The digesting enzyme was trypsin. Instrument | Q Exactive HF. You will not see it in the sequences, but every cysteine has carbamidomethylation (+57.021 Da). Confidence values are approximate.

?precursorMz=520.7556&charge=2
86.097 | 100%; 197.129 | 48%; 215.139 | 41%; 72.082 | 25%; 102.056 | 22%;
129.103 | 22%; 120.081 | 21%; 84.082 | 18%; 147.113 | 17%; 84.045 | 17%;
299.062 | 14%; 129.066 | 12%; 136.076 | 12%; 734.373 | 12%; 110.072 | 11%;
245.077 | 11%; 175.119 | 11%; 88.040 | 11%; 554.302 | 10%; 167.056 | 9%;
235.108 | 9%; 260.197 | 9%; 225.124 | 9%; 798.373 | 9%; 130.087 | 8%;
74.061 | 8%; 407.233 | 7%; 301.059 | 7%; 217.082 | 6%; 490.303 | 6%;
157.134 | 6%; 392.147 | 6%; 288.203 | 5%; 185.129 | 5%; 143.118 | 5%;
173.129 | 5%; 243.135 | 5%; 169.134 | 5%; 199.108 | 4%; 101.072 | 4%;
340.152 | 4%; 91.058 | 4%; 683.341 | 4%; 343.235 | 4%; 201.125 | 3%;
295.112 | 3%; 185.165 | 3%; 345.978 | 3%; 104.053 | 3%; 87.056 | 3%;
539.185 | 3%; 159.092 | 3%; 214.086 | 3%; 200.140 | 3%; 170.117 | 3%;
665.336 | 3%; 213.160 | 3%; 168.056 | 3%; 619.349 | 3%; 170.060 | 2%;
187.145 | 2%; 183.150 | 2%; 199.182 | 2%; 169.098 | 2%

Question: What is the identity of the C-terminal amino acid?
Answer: K = lysine.

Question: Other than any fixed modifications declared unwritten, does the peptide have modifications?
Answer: Yes, this peptide carries oxidation on M6.

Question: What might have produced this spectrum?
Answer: EIDEFM[Oxidation]LK
Assignment confidence: 99%
Alternatives: none in contention

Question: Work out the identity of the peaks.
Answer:
86.097 → L/I immonium
215.139 → a2
102.056 → a1
129.103 → y1-18
120.081 → F immonium
84.082 → K-17 immonium
147.113 → y1
84.045 → E-18 immonium
734.373 → y6-64
245.077 → internal DE
88.040 → D immonium
554.302 → y4
260.197 → y2
225.124 → b2-18
798.373 → y6
130.087 → y1-17
407.233 → y3
217.082 → internal DE-28
490.303 → y4-64
392.147 → internal DEF
243.135 → b2
340.152 → b3-18
683.341 → y5
343.235 → y3-64
295.112 → internal FM[Oxidation]
104.053 → M immonium
539.185 → internal DEFM[Oxidation]
665.336 → y5-18
619.349 → y5-64

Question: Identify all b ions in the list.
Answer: b2.